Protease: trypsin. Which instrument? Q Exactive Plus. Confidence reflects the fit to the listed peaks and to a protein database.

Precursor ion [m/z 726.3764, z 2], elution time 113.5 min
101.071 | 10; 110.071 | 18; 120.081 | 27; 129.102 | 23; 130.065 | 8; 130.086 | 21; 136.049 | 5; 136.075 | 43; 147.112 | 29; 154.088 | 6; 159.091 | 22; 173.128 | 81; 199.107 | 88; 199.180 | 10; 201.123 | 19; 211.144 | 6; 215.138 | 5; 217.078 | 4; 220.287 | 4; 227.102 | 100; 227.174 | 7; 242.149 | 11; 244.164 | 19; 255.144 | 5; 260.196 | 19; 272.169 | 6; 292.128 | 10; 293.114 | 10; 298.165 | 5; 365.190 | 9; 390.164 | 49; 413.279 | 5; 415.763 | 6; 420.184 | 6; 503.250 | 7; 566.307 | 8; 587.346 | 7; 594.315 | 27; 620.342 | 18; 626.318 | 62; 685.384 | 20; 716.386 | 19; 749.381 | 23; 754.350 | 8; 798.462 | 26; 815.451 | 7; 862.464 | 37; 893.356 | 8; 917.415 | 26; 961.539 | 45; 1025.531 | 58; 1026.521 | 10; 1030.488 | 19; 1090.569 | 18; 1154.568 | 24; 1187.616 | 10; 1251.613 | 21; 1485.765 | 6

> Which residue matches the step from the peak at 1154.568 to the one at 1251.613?
With a residue mass of 97.053, proline (P) matches the gap of 97.045.

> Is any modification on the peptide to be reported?
Yes, oxidation on M9.

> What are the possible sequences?
SLPEYLENM[Oxidation]VIK
Assignment confidence: confident, 99%
Not ruled out: none

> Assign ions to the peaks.
mz,ion
147.11,y1
260.20,y2
620.34,y5
749.38,y6
862.46,y7
1025.53,y8
1154.57,y9
1251.61,y10
626.32,y10 2+
201.12,b2
129.10,y1-H2O
130.09,y1-NH3
685.38,y6-CH4SO
1090.57,y9-CH4SO
594.32,y10-CH4SO 2+
173.13,a2
390.16,internal-PEY
503.25,internal-LPEY
136.08,imm. Y